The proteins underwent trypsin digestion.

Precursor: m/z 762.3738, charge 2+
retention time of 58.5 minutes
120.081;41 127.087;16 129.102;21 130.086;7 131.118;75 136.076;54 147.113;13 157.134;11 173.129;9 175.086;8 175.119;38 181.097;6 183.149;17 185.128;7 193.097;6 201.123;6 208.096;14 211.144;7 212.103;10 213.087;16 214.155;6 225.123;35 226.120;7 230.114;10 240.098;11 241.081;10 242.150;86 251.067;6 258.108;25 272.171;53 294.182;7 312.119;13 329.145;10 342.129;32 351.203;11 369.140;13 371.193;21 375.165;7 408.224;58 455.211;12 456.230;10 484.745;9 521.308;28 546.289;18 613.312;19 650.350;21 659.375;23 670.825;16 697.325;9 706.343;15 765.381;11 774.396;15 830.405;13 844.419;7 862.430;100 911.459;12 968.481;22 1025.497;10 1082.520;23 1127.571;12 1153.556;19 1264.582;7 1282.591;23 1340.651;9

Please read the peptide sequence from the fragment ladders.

The precursor is at m/z 762.3738, its charge is 2+, and its neutral mass is 1522.733 Da.

The y ladder begins at 19.018 (water plus a proton) and is read from the C-terminus:
y1 147.113: +128.095 = K
y2 294.182: +147.069 = F
y3 351.203: +57.021 = G
y4 408.224: +57.021 = G
y5 521.308: +113.084 = L/I
y6 650.350: +129.042 = E
y7 765.381: +115.031 = D
y8 862.430: +97.049 = P
y9 1025.497: +163.067 = Y
y10 1082.520: +57.023 = G
y11 1153.556: +71.036 = A
y12 1282.591: +129.035 = E
Last y ion to MH+: 241.15 = perhaps L/I + Q (order unknown)

b ions read from the N-terminal end; the starting point is a proton (1.007):
b2 242.150: +241.143 = perhaps L/I + Q (order unknown)
b3 371.193: +129.043 = E

Sequence with mass gaps: {241.143}EAGYPDELGGFK. L = Leu or Ile.

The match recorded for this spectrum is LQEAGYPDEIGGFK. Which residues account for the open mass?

LQ accounts for the 241.143 gap (calc. 241.143).
Peptide mass: 1522.730 Da (calculated).

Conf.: 99%
Peak assignments: 120.081 imm F, 129.102 y1-18, 130.086 y1-17, 136.076 imm Y, 147.113 y1, 213.087 internal PD, 214.155 a2, 225.123 b2-17, 230.114 internal QE-28, 240.098 internal QE-18, 242.150 b2, 258.108 internal QE, 294.182 y2, 329.145 internal QEA, 342.129 internal PDE, 351.203 y3, 371.193 b3, 408.224 y4, 455.211 internal PDEI, 521.308 y5, 650.350 y6, 765.381 y7, 844.419 y8-18, 862.430 y8, 1025.497 y9, 1082.520 y10, 1153.556 y11, 1264.582 y12-18, 1282.591 y12